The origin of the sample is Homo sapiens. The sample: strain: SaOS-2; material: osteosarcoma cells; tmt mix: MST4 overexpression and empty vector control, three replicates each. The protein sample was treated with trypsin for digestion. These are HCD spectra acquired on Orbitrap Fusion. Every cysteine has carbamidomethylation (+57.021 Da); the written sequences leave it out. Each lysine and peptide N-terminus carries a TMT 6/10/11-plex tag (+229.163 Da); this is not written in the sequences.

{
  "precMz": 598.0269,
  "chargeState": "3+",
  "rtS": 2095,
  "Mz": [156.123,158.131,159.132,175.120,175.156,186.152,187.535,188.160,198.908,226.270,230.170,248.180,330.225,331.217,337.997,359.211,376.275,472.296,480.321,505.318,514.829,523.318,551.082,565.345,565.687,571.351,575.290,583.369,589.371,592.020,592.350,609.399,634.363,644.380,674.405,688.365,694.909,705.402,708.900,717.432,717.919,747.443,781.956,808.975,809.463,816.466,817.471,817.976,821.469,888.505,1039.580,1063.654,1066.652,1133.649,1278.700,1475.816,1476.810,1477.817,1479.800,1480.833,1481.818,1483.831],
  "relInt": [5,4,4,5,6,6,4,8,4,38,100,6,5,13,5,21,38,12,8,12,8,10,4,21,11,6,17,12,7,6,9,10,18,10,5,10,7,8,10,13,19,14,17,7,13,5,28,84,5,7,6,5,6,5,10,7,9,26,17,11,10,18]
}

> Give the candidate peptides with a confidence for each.
ESELKLEEK (0.99)

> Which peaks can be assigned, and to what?
- whole tag, 230.170
- a1, 331.217
- b1, 359.211
- y1, 376.275
- y2, 505.318
- b5²⁺, 523.318
- b6-NH3²⁺, 571.351
- b3, 575.290
- precursor-H2O³⁺, 592.020
- precursor-NH3³⁺, 592.350
- y6²⁺, 609.399
- y3, 634.363
- b7²⁺, 644.380
- b4, 688.365
- b8²⁺, 708.900
- y8²⁺, 717.432
- y4, 747.443

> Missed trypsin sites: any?
Yes, 1; the enzyme did not cut after K5.

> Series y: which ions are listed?
y1, y2, y3, y4, y6 and y8.

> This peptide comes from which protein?
Huntingtin-interacting protein 1-related protein (HIP1R, O75146), residues 502 to 510.

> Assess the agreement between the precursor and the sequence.
m/z (calc) = 598.0272; error = -0.5 ppm.